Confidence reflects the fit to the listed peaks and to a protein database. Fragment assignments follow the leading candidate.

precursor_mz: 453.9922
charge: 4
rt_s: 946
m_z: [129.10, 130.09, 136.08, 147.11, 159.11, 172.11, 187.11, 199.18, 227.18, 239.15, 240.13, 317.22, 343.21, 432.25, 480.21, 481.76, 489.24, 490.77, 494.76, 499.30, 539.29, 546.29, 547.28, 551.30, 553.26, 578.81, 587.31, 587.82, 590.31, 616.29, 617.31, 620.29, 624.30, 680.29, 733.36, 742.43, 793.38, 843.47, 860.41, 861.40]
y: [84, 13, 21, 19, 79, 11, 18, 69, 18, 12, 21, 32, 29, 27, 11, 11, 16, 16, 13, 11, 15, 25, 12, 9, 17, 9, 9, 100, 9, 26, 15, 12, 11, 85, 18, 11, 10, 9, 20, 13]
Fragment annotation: y1+ = 147.11, y3+ = 317.22, y3++ = 159.11, y4+ = 432.25, y5+ = 546.29, y8+ = 860.41, y9++ = 494.76, y10++ = 551.30, y1-H2O+ = 129.10, y1-NH3+ = 130.09, b2-H2O+ = 239.15, b2-NH3+ = 240.13, b5-NH3+ = 553.26, b6-NH3+ = 624.30, b11-NH3++ = 590.31, y8+ M+1 = 861.40
Peptide matches:
1. QKPTDAAIKNEANN[Deamidated]GLK (prob. 98%)
Mods: deamidation on N14
Chemical formula: C76H129N23O28
Theoretical neutral mass: 1811.9377 Da
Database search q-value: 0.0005
Observed mass: 1811.940 Da
Order taken from the database: Q1-A7, N10-A12, G15-L16

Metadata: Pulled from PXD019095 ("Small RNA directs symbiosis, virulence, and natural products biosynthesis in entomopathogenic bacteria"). Source species: Photorhabdus laumondii. Proteins were digested with trypsin. These spectra were measured on Q Exactive.